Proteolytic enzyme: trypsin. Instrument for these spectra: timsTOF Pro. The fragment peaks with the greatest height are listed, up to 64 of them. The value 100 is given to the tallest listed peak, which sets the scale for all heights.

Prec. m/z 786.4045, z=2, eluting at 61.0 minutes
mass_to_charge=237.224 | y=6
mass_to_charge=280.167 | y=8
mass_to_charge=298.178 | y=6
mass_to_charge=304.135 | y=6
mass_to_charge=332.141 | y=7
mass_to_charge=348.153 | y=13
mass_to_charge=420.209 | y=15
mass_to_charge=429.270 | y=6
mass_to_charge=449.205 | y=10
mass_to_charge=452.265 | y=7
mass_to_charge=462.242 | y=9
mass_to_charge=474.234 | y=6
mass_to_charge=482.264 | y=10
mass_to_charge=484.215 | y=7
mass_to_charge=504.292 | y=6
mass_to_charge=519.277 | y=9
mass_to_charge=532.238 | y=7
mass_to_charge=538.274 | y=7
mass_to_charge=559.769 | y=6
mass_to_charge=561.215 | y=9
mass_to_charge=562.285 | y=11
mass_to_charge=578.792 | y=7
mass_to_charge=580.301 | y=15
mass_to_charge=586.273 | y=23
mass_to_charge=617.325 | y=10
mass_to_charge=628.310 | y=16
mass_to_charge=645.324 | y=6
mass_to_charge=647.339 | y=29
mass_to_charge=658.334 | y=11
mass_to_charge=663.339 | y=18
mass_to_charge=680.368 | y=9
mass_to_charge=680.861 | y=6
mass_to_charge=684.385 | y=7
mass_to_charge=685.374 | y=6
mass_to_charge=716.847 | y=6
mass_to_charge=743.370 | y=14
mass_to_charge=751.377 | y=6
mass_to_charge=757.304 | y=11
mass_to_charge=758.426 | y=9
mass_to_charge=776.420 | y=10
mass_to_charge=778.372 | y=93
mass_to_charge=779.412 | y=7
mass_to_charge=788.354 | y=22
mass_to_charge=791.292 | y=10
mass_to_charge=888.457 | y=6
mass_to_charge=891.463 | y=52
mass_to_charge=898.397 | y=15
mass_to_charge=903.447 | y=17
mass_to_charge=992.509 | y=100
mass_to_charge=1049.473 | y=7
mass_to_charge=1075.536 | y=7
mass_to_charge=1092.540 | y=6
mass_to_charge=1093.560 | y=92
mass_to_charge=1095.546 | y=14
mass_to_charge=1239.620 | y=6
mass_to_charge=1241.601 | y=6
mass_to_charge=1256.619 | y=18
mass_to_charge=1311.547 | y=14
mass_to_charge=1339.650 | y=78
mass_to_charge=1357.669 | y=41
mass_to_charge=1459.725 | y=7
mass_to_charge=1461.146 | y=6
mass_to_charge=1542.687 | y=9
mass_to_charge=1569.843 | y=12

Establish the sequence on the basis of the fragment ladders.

Converting the precursor at m/z 786.4045 (2+) to neutral mass gives 1570.794 Da.

For the y series, read from the C-terminus and start from water plus a proton (19.018):
y ion 420.209: +401.191 = a stretch that the mass alone does not identify
y ion 519.277: +99.068 = V
y ion 647.339: +128.062 = Q
y ion 778.372: +131.033 = M
y ion 891.463: +113.091 = L/I
y ion 992.509: +101.046 = T
y ion 1093.560: +101.051 = T
y ion 1256.619: +163.059 = Y
y ion 1357.669: +101.050 = T
Remaining mass between the last y ion and MH+: 214.13 = a mass that would fit L/I + T

Starting from a proton (1.007), the b series reads from the N-terminus:
b ion 580.301: +579.294 = a stretch that the mass alone does not identify
b ion 1239.620: +659.319 = a stretch that the mass alone does not identify
What remains between the final b ion and the whole peptide (MH+, less water)? 314.17 = a mass that would fit K + W

The complement of y 420.209 lies 87.02 from b 1239.620: S

Putting the steps together: [gap 214.13]TYTTLMQVS[gap 314.17]. This is not a full sequence. Each L may be isoleucine.

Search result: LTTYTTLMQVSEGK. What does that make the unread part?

Gap 214.13 -> LT (214.132)
Gap 314.17 -> EGK (314.159)
Whole peptide: calculated 1570.791 Da, measured 1570.794.

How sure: 0.99
What each peak is: 298.178 -> b3-H2O; 420.209 -> y4; 519.277 -> y5; 538.274 -> y10-H2O(2+); 562.285 -> b5-H2O; 580.301 -> b5; 647.339 -> y6; 663.339 -> b6-H2O; 776.420 -> b7-H2O; 778.372 -> y7; 891.463 -> y8; 992.509 -> y9; 1075.536 -> y10-H2O; 1093.560 -> y10; 1239.620 -> b11; 1256.619 -> y11; 1339.650 -> y12-H2O; 1357.669 -> y12